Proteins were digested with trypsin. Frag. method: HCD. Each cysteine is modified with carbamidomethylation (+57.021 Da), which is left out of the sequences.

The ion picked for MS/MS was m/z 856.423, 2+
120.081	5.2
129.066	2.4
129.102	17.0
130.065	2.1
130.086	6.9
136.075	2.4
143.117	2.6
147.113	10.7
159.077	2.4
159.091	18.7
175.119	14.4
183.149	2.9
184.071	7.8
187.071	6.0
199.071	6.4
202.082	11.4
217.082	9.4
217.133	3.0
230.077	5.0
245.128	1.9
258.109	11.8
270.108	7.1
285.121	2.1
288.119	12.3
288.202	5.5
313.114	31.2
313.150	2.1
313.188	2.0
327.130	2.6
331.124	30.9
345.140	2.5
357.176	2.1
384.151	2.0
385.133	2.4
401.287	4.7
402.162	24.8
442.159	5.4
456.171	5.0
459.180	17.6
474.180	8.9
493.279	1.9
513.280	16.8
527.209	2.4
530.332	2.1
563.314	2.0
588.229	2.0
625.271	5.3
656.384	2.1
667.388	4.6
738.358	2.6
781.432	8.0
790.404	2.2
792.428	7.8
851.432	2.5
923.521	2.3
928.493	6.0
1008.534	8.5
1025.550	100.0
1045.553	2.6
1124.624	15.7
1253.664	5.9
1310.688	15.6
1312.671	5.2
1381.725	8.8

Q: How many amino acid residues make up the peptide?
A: The peptide is 15 residues long.

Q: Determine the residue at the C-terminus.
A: Arginine, R.

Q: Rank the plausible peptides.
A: (carb)-ASEAGEVPFNHEILR
Posterior probability: 0.99

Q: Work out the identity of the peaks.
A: y1 175.12 | y2 288.20 | y3 401.29 | y4 530.33 | y5 667.39 | y6 781.43 | y7 928.49 | y8 1025.55 | y8++ 513.28 | y9 1124.62 | y10 1253.66 | y11 1310.69 | y12 1381.73 | b2 202.08 | b3 331.12 | b4 402.16 | b5 459.18 | b6 588.23 | y8-NH3 1008.53 | y14-H2O++ 790.40 | b2-H2O 184.07 | b3-H2O 313.11 | b4-H2O 384.15 | internal-AG 129.07 | internal-GE-CO 159.08 | internal-GE 187.07 | internal-SE-H2O 199.07 | internal-SE 217.08 | internal-PF-CO 217.13 | internal-PF 245.13 | internal-EAG 258.11 | internal-SEA-H2O 270.11 | internal-SEA 288.12 | internal-SEAG 345.14 | internal-AGEV 357.18 | internal-HEIL 493.28 | internal-PFNHE 625.27 | internal-PFNHEI 738.36 | immonium F 120.08

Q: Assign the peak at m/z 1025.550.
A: The peak at m/z 1025.550 is the ion y8, which here means the last 8 residues (PFNHEILR), charge 1+.

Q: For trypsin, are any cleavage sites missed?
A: There are none.

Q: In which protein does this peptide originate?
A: COP9 signalosome complex subunit 6 (COPS6, Q7L5N1), residues 244 to 258.